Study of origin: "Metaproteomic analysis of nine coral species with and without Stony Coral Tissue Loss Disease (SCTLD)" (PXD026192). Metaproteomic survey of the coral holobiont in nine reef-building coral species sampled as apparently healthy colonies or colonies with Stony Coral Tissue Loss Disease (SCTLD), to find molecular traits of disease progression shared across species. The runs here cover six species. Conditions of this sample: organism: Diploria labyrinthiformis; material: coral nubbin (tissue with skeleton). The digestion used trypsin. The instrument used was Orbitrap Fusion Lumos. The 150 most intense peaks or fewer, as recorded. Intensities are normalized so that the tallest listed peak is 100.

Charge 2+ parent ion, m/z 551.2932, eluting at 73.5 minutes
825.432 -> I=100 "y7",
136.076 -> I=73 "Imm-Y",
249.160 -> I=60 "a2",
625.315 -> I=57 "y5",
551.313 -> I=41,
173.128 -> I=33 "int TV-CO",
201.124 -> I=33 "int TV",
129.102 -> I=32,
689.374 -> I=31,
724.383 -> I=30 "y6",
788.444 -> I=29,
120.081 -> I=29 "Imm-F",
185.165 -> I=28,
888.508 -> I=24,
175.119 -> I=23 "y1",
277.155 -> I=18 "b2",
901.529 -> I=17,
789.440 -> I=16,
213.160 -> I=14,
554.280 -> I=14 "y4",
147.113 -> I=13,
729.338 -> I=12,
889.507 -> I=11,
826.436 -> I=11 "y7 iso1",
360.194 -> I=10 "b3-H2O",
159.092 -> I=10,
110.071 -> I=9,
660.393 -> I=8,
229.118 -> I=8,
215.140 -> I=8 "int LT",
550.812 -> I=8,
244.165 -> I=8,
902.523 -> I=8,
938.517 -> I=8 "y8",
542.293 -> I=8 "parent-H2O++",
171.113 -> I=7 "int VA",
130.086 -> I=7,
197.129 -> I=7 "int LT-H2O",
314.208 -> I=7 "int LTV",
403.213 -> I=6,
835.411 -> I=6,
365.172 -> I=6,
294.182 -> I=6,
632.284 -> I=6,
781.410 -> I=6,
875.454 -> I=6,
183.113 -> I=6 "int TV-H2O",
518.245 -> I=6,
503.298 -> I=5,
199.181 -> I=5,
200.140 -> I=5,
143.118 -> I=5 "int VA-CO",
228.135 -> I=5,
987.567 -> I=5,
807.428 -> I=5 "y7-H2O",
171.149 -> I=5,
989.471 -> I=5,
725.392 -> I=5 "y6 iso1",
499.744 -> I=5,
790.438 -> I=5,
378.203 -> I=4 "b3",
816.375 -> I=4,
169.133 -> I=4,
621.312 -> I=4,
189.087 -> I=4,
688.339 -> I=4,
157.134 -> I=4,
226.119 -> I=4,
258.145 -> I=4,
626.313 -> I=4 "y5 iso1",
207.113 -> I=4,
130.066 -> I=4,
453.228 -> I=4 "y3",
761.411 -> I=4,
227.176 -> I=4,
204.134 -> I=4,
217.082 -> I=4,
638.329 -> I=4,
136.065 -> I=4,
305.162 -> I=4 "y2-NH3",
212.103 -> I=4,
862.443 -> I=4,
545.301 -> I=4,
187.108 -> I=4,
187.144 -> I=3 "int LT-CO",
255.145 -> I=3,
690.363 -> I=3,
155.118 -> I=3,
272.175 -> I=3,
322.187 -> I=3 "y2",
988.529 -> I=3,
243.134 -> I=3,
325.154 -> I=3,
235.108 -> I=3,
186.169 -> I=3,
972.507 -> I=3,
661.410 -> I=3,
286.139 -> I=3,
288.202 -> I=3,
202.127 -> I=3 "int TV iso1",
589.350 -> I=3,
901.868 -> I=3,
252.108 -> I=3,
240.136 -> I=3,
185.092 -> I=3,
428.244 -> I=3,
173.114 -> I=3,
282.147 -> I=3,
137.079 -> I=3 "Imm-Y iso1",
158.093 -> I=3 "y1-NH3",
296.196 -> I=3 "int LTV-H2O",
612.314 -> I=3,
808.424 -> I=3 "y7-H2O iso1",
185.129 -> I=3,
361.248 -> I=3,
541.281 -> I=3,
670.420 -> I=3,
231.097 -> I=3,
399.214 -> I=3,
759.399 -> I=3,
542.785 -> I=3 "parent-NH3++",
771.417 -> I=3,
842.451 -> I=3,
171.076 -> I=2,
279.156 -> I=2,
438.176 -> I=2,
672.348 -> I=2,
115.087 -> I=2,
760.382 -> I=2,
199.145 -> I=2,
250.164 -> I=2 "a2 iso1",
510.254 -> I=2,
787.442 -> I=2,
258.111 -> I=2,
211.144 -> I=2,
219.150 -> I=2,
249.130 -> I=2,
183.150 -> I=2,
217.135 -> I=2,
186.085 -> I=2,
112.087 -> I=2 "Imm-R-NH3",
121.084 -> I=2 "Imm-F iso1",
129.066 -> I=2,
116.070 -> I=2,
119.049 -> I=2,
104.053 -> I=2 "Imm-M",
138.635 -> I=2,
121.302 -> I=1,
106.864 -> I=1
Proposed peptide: YLTVATMFR
Reliability: high, 99%
Runners-up: none found
Mods: none
Theoretical neutral mass: 1100.5689 Da
Mass error: +2.7 ppm
Share of listed intensity explained: 48%
Cleavages seen: 8 of 8